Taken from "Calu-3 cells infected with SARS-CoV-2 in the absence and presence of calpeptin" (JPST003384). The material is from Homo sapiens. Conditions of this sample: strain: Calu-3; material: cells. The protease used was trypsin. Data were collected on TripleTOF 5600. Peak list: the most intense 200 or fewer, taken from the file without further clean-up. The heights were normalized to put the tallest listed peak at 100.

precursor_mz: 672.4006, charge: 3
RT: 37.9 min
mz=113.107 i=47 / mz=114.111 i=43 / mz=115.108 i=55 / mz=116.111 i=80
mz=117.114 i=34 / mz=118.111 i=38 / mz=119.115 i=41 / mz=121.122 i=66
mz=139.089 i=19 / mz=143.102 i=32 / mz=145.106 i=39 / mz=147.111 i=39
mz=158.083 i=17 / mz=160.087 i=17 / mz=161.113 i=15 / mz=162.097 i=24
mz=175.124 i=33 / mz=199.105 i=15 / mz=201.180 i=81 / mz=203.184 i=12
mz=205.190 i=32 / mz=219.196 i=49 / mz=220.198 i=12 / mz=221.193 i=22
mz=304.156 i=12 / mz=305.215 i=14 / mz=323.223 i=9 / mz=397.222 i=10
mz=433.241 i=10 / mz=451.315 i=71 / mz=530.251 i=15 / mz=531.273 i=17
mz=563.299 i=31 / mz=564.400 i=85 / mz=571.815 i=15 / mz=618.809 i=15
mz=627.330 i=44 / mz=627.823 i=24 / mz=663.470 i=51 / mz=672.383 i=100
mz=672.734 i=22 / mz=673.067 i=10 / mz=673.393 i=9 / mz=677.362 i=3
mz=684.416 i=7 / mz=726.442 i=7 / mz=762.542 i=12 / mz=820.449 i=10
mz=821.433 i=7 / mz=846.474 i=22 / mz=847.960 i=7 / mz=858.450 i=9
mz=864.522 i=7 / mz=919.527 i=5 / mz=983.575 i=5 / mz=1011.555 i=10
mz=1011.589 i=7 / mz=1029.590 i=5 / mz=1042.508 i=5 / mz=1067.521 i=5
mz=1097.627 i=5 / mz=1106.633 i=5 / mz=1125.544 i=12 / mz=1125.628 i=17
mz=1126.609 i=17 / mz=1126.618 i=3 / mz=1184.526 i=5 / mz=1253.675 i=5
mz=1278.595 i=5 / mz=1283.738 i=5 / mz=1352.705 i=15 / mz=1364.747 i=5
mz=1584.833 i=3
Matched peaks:
- y1+ +K(itraq8), 451.315
- y2+ +L, 564.400
- y3+ +V, 663.470
- y4+ +V, 762.542
- b6+, 1011.555
- b7++ +N, 563.299
- b8+ +Q, 1253.675
- b8++, 627.330
- b9+ +V, 1352.705
- b5-H2O+, 846.474
- b8-NH3++, 618.809
- cleaved tag, 305.215
- tag reporter, 113.107
- tag reporter, 114.111
- tag reporter, 115.108
- tag reporter, 116.111
- tag reporter, 117.114
- tag reporter, 118.111
- tag reporter, 119.115
- tag reporter, 121.122
Best candidate: (itraq8)-RTNSTFNQVVLK(itraq8)
Confidence in the match: 99%
Modified residues: an iTRAQ 8-plex tag on the N-terminus and an iTRAQ 8-plex tag on K12; Elemental formula: C75[13C]14H151N25[15N]2O25; Calculated mass: 2014.1785 Da; Share of listed intensity explained: 47%; Organism: Homo sapiens; Precursor neutral mass: 2014.180 Da; Order not fixed by the main ion series: R1-F6